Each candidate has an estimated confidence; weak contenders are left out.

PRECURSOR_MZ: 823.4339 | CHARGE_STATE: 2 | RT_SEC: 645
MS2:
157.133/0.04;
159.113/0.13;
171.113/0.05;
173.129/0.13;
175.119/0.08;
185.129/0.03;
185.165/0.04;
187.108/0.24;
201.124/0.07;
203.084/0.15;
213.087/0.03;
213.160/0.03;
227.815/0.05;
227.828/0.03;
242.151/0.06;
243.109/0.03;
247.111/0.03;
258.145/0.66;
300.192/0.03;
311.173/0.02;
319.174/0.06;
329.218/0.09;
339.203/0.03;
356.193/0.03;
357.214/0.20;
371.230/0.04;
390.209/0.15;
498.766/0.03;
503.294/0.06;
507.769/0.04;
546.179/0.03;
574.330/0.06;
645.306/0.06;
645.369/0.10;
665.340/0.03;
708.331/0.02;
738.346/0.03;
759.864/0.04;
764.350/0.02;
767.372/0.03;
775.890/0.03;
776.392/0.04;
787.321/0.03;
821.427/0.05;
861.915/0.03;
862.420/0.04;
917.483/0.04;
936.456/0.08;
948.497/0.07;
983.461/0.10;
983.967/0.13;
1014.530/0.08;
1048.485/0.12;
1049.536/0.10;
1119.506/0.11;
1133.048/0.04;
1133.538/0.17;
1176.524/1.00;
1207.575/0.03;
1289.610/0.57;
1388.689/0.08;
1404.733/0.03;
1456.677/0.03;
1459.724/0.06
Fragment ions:
- 175.119: y1 +R
- 665.340: y6
- 821.427: y8 +GV
- 936.456: y9 +D
- 1049.536: y10 +L
- 1404.733: y13 +NQL
- 242.151: b2 +LQ
- 356.193: b3 +N
Potential peptides: {"LQNQLLDGVQGGFTR": 0.90}
Precursor error: -3.1 ppm; Bond coverage: 7 of 14; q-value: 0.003

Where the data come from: Conditions of this sample: material: bacterial colonies isolated from retail chicken meat; medium: selective agar, microaerobic, 37 °C; extract: whole-cell lysate, in-gel trypsin digest. Proteolytic enzyme: trypsin. Instrument used: Orbitrap Exploris 240.